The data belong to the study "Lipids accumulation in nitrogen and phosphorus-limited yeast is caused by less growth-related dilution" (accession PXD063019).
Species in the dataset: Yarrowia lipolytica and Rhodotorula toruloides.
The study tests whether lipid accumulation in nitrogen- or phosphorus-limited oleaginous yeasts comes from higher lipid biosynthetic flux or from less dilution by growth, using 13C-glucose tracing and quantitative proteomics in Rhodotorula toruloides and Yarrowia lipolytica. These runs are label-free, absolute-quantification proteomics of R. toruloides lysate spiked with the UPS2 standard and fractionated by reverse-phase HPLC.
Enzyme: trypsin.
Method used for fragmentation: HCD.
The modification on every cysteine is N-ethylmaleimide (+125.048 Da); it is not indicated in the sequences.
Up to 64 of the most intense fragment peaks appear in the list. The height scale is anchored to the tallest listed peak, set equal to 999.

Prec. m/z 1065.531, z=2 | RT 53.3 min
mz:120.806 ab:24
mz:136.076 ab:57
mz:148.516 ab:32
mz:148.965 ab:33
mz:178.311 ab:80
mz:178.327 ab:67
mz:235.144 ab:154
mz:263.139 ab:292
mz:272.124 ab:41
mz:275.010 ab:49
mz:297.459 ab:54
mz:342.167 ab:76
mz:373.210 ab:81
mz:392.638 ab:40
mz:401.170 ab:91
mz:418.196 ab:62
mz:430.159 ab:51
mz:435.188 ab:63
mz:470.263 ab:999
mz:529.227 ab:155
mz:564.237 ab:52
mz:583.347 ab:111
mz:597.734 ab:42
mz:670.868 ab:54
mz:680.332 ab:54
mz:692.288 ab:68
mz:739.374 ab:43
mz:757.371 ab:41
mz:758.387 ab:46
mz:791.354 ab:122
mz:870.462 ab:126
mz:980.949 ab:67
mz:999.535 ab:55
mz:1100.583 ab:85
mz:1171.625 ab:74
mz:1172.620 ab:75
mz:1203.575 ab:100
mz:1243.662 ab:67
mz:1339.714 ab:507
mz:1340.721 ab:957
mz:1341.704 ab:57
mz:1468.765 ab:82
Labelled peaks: 470.26: y4+, 1339.71: y13+, 263.14: b2+, 235.14: a2+, 791.35: b7+, 583.35: y5+, 401.17: internal-VGDE, 1100.58: y10+, 373.21: y3+, 1172.62: y11+ isotope, 1171.63: y11+, 435.19: internal-YVGD, 136.08: imm(Y), 999.54: y9+, 430.16: internal-GDEQ, 272.12: internal-VGD
Possible peptides:
1. VYVGDEQPAATDTTVLPPEK (0.90)
Elemental formula: C94H148N22O34
Intensity explained: 53%
Bond coverage: 8 of 19
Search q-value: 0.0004
Measured neutral mass: 2129.047 Da
Order taken from the database: V1-Y2, V3-Q7, P8-A9, D12-V15, P18-K20